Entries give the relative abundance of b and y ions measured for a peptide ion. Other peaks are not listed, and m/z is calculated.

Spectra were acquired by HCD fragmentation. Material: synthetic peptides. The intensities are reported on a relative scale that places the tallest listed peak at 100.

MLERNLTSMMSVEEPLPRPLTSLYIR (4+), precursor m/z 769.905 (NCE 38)
BEGIN PEAKS
175.119 28 "y1"
245.132 6 "b2"
288.203 3 "y2"
379.205 2 "b6(2+)"
429.729 2 "b7(2+)"
451.266 3 "y3"
473.245 4 "b8(2+)"
530.276 5 "b4"
608.364 18 "y10(2+)"
644.318 8 "b5"
664.906 2 "y11(2+)"
713.432 100 "y12(2+)"
757.403 10 "b6"
777.954 30 "y13(2+)"
842.475 54 "y14(2+)"
858.450 9 "b7"
892.009 23 "y15(2+)"
935.525 51 "y16(2+)"
945.482 27 "b8"
962.567 15 "y8"
1001.046 18 "y17(2+)"
1066.566 4 "y18(2+)"
1076.523 20 "b9"
1110.082 4 "y19(2+)"
1207.563 4 "b10"
1294.595 3 "b11"
END PEAKS

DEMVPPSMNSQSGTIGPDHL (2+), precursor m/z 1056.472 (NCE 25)
BEGIN PEAKS
245.077 8 "b2"
269.161 1 "y2"
376.117 20 "b3"
475.186 6 "b4"
481.241 1 "y4"
538.262 3 "y5"
572.238 1 "b5"
651.346 1 "y6"
770.857 1 "y15(2+)"
819.383 100 "y16(2+)"
868.917 3 "y17(2+)"
896.447 1 "y9"
1111.538 1 "y11"
1225.581 1 "y12"
1540.706 1 "y15"
1637.759 1 "y16"
END PEAKS

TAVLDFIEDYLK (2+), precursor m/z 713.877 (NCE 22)
BEGIN PEAKS
147.113 6 "y1"
173.092 36 "b2"
260.197 5 "y2"
272.160 79 "b3"
385.245 37 "b4"
423.260 6 "y3"
500.271 24 "b5"
538.287 7 "y4"
578.300 7 "y9(2+)"
627.834 65 "y10(2+)"
647.340 6 "b6"
663.353 6 "y11(2+)"
667.330 15 "y5"
760.424 3 "b7"
780.414 18 "y6"
927.482 49 "y7"
1042.509 100 "y8"
1155.593 46 "y9"
1254.662 17 "y10"
END PEAKS

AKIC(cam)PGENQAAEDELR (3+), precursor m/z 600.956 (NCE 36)
BEGIN PEAKS
175.119 19 "y1"
200.139 15 "b2"
288.203 29 "y2"
313.223 8 "b3"
378.689 1 "b7(2+)"
417.246 25 "y3"
435.711 6 "b8(2+)"
473.254 27 "b4"
499.740 7 "b9(2+)"
532.273 34 "y4"
535.258 1 "b10(2+)"
627.328 3 "b6"
661.315 48 "y5"
664.807 4 "y12(2+)"
732.352 100 "y6"
744.823 1 "y13(2+)"
756.371 14 "b7"
803.389 59 "y7"
870.414 10 "b8"
931.448 6 "y8"
998.472 5 "b9"
1045.491 4 "y9"
1069.510 1 "b10"
1231.555 1 "y11"
END PEAKS

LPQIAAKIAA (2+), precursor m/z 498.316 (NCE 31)
BEGIN PEAKS
161.092 18 "y2"
211.144 13 "b2"
272.676 1 "y6(2+)"
274.176 4 "y3"
339.203 24 "b3"
361.732 10 "b7(2+)"
393.248 4 "y8(2+)"
402.271 8 "y4"
418.274 2 "b8(2+)"
441.774 100 "y9(2+)"
452.287 6 "b4"
453.792 2 "b9(2+)"
473.308 10 "y5"
523.324 5 "b5"
544.345 27 "y6"
594.361 8 "b6"
657.429 30 "y7"
722.456 16 "b7"
785.488 12 "y8"
835.540 5 "b8"
882.541 6 "y9"
906.577 1 "b9"
END PEAKS

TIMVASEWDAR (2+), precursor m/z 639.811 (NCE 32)
BEGIN PEAKS
175.119 8 "y1"
215.139 78 "b2"
246.156 43 "y2"
346.180 29 "b3"
361.183 5 "y3"
445.248 5 "b4"
516.285 1 "b5"
547.262 15 "y4"
676.305 9 "y5"
763.337 45 "y6"
834.374 100 "y7"
933.442 60 "y8"
1064.483 93 "y9"
END PEAKS

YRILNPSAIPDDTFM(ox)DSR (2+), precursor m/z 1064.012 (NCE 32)
BEGIN PEAKS
175.119 11 "y1"
262.151 100 "y2"
320.172 4 "b2"
660.383 13 "b5"
772.329 31 "y6"
887.356 18 "y7"
915.505 5 "b8"
1028.589 25 "b9"
1099.436 6 "y9"
1240.668 34 "b11"
1355.695 38 "b12"
END PEAKS